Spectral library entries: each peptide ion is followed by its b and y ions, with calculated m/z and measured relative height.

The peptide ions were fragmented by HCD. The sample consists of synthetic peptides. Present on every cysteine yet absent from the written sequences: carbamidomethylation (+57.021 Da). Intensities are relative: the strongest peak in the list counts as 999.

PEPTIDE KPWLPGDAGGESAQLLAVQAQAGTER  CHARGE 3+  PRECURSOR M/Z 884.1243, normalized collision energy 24
175.119 75 y(1)
226.155 30 b(2)
304.162 60 y(2)
405.209 134 y(3)
412.234 45 b(3)
430.715 45 y(8)(2+)
462.231 403 y(4)
480.249 45 y(9)(2+)
515.767 30 y(10)(2+)
525.318 567 b(4)
533.268 358 y(5)
554.775 30 b(11)(2+)
572.309 75 y(11)(2+)
598.291 45 b(12)(2+)
628.852 30 y(12)(2+)
633.809 119 b(13)(2+)
661.326 477 y(6)
692.881 30 y(13)(2+)
697.839 418 b(14)(2+)
732.363 820 y(7)
754.381 597 b(15)(2+)
794.420 45 b(7)
810.923 403 b(16)(2+)
846.441 522 b(17)(2+)
860.422 999 y(8)
865.457 75 b(8)
895.975 209 b(18)(2+)
959.490 760 y(9)
960.005 60 b(19)(2+)
995.523 164 b(20)(2+)
1030.528 879 y(10)
1059.553 45 b(21)(2+)
1063.527 45 y(22)(2+)
1095.071 75 b(22)(2+)
1108.542 60 b(11)
1143.612 418 y(11)
1195.574 30 b(12)
1238.627 45 b(25)(2+)
1256.696 134 y(12)
1266.611 164 b(13)
1384.754 45 y(13)
1394.670 104 b(14)
1507.754 89 b(15)
1620.838 45 b(16)
1691.875 45 b(17)
1790.944 30 b(18)

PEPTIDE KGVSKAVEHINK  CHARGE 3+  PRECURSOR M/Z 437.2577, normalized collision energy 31
131.081 19 y(2)(2+)
147.113 388 y(1)
186.124 55 b(2)
256.153 92 y(4)(2+)
261.156 388 y(2)
285.192 74 b(3)
286.182 37 b(6)(2+)
335.716 37 b(7)(2+)
370.208 111 y(6)(2+)
372.224 92 b(4)
374.240 222 y(3)
400.237 37 b(8)(2+)
405.727 92 y(7)(2+)
468.767 370 b(9)(2+)
469.775 111 y(8)(2+)
500.319 130 b(5)
511.299 351 y(4)
513.291 222 y(9)(2+)
562.825 92 y(10)(2+)
571.356 55 b(6)
582.330 240 b(11)(2+)
591.336 999 y(11)(2+)
640.341 296 y(5)
739.410 185 y(6)
799.467 37 b(8)
810.447 203 y(7)
938.542 37 y(8)
1025.574 74 y(9)

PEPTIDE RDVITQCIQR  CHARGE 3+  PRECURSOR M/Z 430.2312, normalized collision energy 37
175.119 450 y(1)
272.135 749 b(2)
293.171 50 b(5)(2+)
303.178 350 y(2)
371.204 999 b(3)
416.262 360 y(3)
484.288 559 b(4)
576.292 599 y(4)
585.336 120 b(5)
704.351 150 y(5)
713.394 70 b(6)
805.398 70 y(6)
873.425 10 b(7)

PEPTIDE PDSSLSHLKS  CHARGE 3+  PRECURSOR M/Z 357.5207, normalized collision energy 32
106.050 839 y(1)
213.087 959 b(2)
234.145 999 y(2)
242.648 300 y(4)(2+)
286.164 140 y(5)(2+)
300.119 460 b(3)
347.229 519 y(3)
362.667 140 b(7)(2+)
386.222 180 y(7)(2+)
387.151 519 b(4)
429.738 140 y(8)(2+)
484.288 639 y(4)
500.235 80 b(5)
571.320 979 y(5)
684.404 400 y(6)
724.326 140 b(7)
771.436 519 y(7)

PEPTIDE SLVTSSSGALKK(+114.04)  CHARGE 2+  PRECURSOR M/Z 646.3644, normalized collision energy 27
201.123 789 b(2)
261.156 150 y(1)
300.192 270 b(3)
389.251 180 y(2)
401.239 150 b(4)
446.248 20 y(8)(2+)
488.271 30 b(5)
496.772 60 y(9)(2+)
502.335 110 y(3)
546.306 230 y(10)(2+)
573.372 50 y(4)
575.304 30 b(6)
602.848 30 y(11)(2+)
630.393 340 y(5)
717.425 340 y(6)
719.357 80 b(8)
804.457 370 y(7)
891.489 619 y(8)
903.478 40 b(10)
992.537 999 y(9)
1091.605 260 y(10)

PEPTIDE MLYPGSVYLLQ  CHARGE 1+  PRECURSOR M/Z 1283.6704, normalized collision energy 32
147.076 210 y(1)
245.132 430 b(2)
260.160 460 y(2)
373.245 70 y(3)
408.195 470 b(3)
505.248 70 b(4)
536.308 210 y(4)
562.269 100 b(5)
635.376 50 y(5)
649.301 300 b(6)
748.370 789 b(7)
876.483 999 y(8)
911.433 420 b(8)
1024.517 180 b(9)
1039.546 130 y(9)
1137.601 30 b(10)